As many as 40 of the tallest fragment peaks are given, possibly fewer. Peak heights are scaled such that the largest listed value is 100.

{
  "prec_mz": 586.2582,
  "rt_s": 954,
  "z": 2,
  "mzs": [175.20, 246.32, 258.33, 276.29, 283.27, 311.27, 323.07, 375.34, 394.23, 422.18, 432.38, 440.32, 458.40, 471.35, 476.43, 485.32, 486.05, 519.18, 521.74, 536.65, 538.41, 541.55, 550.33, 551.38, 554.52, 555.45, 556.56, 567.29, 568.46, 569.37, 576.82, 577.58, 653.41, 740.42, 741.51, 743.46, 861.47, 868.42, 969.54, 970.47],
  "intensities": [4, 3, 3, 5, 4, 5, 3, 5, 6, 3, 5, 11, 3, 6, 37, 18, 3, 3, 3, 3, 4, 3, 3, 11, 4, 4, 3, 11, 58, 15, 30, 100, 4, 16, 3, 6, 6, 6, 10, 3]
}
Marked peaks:
y(2) +AR: 246.32
y(3) +E: 375.34
y(4) +Y: 538.41
y(5) +D: 653.41
y(6) +S: 740.42
y(7) +Q: 868.42
y(8) +T: 969.54
y(8)++: 485.32
b(4): 432.38
b(5) +S: 519.18
y(8)-H2O++: 476.43
a(3): 276.29
precursor-H2O++: 577.58
y(6) isotope: 741.51
y(8) isotope: 970.47
Best match: MATQSDYEAR (99%)
PTMs: none | Monoisotopic mass: 1170.4975 Da | Error: +3.7 ppm | Explained intensity: 52% | From protein: Receptor ligand binding region domain-containing protein (A0A8W8KBL8) | Protein positions: 238-247 | Organism: Magallana gigas | Stretches of unproven order: M1-A2, A9-R10

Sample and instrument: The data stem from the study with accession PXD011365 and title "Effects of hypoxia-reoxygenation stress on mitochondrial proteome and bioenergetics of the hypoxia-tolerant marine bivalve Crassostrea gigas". The sample originates from Magallana gigas. Conditions of this sample: material: gill mitochondria. Protease for the digest: trypsin. Ions fragmented via CID. The fragment scans are low resolution (about ±0.5 m/z).